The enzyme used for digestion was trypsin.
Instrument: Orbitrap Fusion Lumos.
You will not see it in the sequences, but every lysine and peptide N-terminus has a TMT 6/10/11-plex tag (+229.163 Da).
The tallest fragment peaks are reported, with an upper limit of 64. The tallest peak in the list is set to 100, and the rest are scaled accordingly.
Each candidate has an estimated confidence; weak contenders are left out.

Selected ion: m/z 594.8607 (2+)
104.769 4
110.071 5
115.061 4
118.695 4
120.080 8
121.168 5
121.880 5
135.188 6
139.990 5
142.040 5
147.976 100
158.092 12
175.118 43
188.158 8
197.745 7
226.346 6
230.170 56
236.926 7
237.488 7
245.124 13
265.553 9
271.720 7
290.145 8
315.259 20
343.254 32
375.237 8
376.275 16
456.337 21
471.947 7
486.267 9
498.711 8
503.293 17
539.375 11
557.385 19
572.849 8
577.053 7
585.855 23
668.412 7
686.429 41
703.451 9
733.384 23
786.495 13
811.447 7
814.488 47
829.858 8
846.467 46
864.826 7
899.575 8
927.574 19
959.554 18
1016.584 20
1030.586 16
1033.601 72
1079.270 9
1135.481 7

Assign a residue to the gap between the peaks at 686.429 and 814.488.
Spacing 128.059 -> glutamine (Q), residue mass 128.059.

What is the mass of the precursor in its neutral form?
M = (m/z − 1.00728) × 2 = 1187.707 Da.

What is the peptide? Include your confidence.
LLTEQLSR
P(correct): 99%

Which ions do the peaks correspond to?
y1-NH3 at 158.092 | y1 at 175.118 | intact tag at 230.170 | y2-NH3 at 245.124 | a1 at 315.259 | b1 at 343.254 | y3 at 375.237 | b2 at 456.337 | y4-NH3 at 486.267 | y4 at 503.293 | b3-H2O at 539.375 | b3 at 557.385 | prec-H2O^2 at 585.855 | b4-H2O at 668.412 | b4 at 686.429 | y6 at 733.384 | a5 at 786.495 | b5 at 814.488 | y7 at 846.467 | a6 at 899.575 | b6 at 927.574

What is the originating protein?
Pericentrin (PCNT, A0A8C0TBB4), residues 2724 to 2731.

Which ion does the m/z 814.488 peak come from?
The peak at m/z 814.488 is the ion b5, which here means the first 5 residues (LLTEQ), charge 1+.

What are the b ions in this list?
b1, b2, b3, b4, b5 and b6.

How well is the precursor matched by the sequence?
Calculation gives m/z 594.8611, hence an error of -0.7 ppm.